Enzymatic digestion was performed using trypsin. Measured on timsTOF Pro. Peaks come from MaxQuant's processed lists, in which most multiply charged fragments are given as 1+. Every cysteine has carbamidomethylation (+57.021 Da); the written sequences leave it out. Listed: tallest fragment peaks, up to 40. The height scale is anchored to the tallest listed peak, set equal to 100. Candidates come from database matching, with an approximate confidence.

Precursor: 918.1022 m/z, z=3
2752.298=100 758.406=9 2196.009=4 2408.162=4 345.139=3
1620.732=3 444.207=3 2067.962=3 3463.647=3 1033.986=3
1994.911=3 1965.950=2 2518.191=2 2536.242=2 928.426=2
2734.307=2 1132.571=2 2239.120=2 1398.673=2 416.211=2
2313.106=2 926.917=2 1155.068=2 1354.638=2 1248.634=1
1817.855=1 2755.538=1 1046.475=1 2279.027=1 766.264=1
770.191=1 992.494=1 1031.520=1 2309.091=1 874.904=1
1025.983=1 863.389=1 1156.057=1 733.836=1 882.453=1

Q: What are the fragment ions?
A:
mz,ion
758.406,y8
1031.520,y10 +LC
1132.571,y11 +T
1398.673,y13 +HE
926.917,y17++
1965.950,y18 +L
1033.986,y19++ +T
2196.009,y20 +E
2309.091,y21 +L
1155.068,y21++
2408.162,y22 +V
2536.242,y23 +Q
345.139,b3 +SEQ
444.207,b4 +V
1354.638,b12
1620.732,b14 +HE
1994.911,b17 +TLC
1046.475,b18++ +P
2518.191,y23-H2O
882.453,b8-H2O
1817.855,b16-NH3
2752.298,prec

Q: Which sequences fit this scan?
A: SEQVLETLHDAMHETLCPGVTDAAK
ID confidence: 0.99
Other possibilities: -

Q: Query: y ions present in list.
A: y8, y10, y11, y13, y17, y18, y19, y20, y21, y22 and y23.